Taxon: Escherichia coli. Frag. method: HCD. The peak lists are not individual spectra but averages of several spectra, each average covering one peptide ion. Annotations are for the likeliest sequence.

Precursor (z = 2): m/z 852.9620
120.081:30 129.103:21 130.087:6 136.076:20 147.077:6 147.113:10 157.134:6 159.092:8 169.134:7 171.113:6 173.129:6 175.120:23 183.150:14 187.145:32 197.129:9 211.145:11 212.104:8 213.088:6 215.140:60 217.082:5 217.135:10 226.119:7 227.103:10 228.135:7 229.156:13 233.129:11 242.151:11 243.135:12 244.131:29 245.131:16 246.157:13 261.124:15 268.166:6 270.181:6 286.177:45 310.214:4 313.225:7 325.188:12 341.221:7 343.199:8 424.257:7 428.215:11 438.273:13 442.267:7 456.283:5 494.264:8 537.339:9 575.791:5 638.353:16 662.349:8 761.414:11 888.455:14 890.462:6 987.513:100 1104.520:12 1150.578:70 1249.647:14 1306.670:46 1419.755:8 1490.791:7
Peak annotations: 175.120 -> y1, 246.157 -> y2, 662.349 -> y6, 761.414 -> y7, 890.462 -> y8, 987.513 -> y9, 494.264 -> y9^2, 1150.578 -> y10, 575.791 -> y10^2, 1249.647 -> y11, 1306.670 -> y12, 1419.755 -> y13, 1490.791 -> y14, 215.140 -> b2, 286.177 -> b3, 456.283 -> b5, 197.129 -> b2-18, 268.166 -> b3-18, 438.273 -> b5-18, 537.339 -> b6-18, 187.145 -> a2, 171.113 -> internal LG, 217.082 -> internal SE, 227.103 -> internal PE, 233.129 -> internal YP-28, 242.151 -> internal ALG, 261.124 -> internal YP, 270.181 -> internal LGV, 341.221 -> internal ALGV, 136.076 -> immonium Y
Assignment: TLALGVYPEVSLSEAR
Confidence: 0.99
Chemical formula: C76H125N19O25
Bond coverage: 11 of 15
Order not shown by the fragments: T1-L2, S11-E14